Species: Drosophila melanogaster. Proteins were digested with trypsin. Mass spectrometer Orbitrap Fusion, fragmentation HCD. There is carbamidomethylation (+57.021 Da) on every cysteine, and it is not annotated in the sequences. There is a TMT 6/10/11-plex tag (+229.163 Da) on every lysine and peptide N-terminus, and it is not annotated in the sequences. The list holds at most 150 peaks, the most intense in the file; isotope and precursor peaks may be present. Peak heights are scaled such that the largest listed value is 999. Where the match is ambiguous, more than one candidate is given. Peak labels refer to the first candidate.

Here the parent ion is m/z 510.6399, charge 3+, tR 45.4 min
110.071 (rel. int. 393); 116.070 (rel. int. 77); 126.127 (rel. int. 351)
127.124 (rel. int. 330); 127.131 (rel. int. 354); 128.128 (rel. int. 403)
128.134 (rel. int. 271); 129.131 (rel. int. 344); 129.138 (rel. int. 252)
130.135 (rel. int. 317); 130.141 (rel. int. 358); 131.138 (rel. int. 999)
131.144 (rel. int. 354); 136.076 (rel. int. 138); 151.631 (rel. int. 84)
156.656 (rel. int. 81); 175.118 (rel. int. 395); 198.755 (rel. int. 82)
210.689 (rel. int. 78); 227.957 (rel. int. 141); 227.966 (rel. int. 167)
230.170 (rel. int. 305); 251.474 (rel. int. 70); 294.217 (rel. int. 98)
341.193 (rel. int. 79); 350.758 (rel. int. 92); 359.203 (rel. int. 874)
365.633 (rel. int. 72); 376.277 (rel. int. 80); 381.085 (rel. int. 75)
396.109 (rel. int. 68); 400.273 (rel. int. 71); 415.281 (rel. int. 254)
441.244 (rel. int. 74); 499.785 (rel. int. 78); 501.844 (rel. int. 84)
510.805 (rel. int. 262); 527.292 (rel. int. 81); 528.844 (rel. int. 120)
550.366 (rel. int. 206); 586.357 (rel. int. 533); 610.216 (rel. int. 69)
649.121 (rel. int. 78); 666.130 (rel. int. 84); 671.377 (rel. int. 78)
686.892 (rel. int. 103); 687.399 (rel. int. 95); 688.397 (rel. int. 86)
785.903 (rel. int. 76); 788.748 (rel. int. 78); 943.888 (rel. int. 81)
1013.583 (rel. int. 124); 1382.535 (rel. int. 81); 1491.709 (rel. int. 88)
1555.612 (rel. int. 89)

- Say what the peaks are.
  175.12: y1 +R, 359.20: y3 +PS, 294.22: b1^2+ +K, 350.76: b2^2+ +L, 415.28: b3^2+ +E, 528.84: b5^2+ +VQ, 586.36: b6^2+ +D, 341.19: y3-H2O, 230.17: intact tag, 126.13: reporter, 127.12: reporter, 127.13: reporter, 128.13: reporter, 128.13: reporter, 129.13: reporter, 129.14: reporter, 130.14: reporter, 130.14: reporter, 131.14: reporter, 131.14: reporter

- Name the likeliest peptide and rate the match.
  KLEVQDPSR
Certainty: high

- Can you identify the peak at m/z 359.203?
  That's y3 at m/z 359.203, in other words the last 3 residues (PSR), charge 1+.

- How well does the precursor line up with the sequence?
  The calculated value is m/z 510.6399, and the resulting error is 0.0 ppm.